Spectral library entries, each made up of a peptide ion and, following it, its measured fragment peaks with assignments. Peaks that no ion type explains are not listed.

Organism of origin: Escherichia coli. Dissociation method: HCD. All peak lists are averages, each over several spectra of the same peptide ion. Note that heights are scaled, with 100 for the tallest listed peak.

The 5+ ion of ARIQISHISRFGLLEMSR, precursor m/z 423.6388
796.970 : 9.71 "b14^2" | 766.904 : 25.78 "y13^2" | 740.432 : 57.62 "b13^2" | 731.918 : 9.68 "b13-NH3^2" | 723.388 : 24.00 "y12^2" | 683.889 : 49.29 "b12^2" |
669.404 : 15.93 "b6" | 654.859 : 91.21 "y11^2" | 635.320 : 13.34 "y5" | 598.315 : 62.26 "y10^2" | 549.300 : 11.96 "y14^3" | 531.651 : 12.74 "b14^3" |
522.235 : 40.92 "y4" | 511.607 : 26.32 "y13^3" | 504.224 : 34.42 "y4-H2O" | 493.957 : 43.43 "b13^3" | 482.595 : 40.21 "y12^3" | 469.289 : 20.35 "b4" |
456.262 : 48.00 "b12^3" | 403.735 : 11.15 "b7^2" | 393.192 : 78.86 "y3" | 341.230 : 13.22 "b3" | 313.234 : 8.34 "a3" | 262.151 : 71.48 "y2" |
245.125 : 15.15 "y2-NH3" | 228.146 : 58.15 "b2" | 225.099 : 19.20 "internal SH" | 211.119 : 100.00 "b2-NH3" | 175.119 : 30.96 "y1" | 158.093 : 11.87 "y1-NH3"
P(correct): 0.99